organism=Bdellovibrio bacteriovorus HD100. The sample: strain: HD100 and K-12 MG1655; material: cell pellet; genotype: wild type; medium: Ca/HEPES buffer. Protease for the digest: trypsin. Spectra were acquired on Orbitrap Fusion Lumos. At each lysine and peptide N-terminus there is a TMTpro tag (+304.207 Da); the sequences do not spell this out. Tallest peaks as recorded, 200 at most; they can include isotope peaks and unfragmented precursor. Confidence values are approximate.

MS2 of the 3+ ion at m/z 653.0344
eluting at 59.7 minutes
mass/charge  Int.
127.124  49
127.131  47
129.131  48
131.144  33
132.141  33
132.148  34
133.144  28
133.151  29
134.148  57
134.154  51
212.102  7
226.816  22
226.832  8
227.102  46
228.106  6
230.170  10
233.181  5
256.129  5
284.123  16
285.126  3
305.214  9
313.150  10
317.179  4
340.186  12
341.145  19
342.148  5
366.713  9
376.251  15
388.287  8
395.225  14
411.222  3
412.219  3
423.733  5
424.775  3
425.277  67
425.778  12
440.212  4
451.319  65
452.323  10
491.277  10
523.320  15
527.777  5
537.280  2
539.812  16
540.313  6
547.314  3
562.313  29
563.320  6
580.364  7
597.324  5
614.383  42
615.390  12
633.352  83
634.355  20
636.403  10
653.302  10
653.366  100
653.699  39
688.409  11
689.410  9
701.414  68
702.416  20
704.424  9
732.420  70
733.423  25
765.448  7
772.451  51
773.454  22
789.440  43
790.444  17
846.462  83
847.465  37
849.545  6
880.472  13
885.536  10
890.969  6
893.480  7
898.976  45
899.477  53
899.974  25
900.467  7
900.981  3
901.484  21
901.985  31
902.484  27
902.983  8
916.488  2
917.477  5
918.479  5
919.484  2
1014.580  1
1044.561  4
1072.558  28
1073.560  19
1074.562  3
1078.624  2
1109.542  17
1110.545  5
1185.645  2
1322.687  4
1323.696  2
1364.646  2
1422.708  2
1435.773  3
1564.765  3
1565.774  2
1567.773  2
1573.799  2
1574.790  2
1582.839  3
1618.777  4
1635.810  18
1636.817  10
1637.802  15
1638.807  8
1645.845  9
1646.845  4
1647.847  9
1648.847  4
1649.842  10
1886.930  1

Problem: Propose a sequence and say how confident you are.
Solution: GEAAVGGPEIASYK
Match confidence: firm

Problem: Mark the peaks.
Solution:
  127.124 reporter
  127.131 reporter
  129.131 reporter
  131.144 reporter
  132.141 reporter
  132.148 reporter
  133.144 reporter
  133.151 reporter
  134.148 reporter
  134.154 reporter
  212.102 internal GGP
  227.102 internal PE
  228.106 internal PE iso1
  284.123 internal GPE
  285.126 internal GPE iso1
  305.214 whole tag
  340.186 internal PEI
  341.145 internal GGPE
  342.148 internal GGPE iso1
  411.222 internal PEIA
  451.319 y1
  452.323 y1 iso1
  491.277 b2
  547.314 y7-H2O^2+
  562.313 b3
  563.320 b3 iso1
  614.383 y2
  615.390 y2 iso1
  633.352 b4
  634.355 b4 iso1
  701.414 y3
  702.416 y3 iso1
  704.424 a5
  732.420 b5
  733.423 b5 iso1
  772.451 y4
  773.454 y4 iso1
  789.440 b6
  790.444 b6 iso1
  846.462 b7
  847.465 b7 iso1
  885.536 y5
  1014.580 y6
  1044.561 a9
  1072.558 b9
  1073.560 b9 iso1
  1074.562 b9 iso2
  1185.645 b10

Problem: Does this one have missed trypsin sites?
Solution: None were missed.

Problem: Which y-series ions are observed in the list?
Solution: y1, y2, y3, y4, y5 and y6.

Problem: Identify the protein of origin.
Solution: Uncharacterized protein (Bd0868, Q6MPI5), residues 121 to 134.

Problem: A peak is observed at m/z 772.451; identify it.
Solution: m/z 772.451 is identified as y4, representing the last 4 residues (ASYK), charge 1+.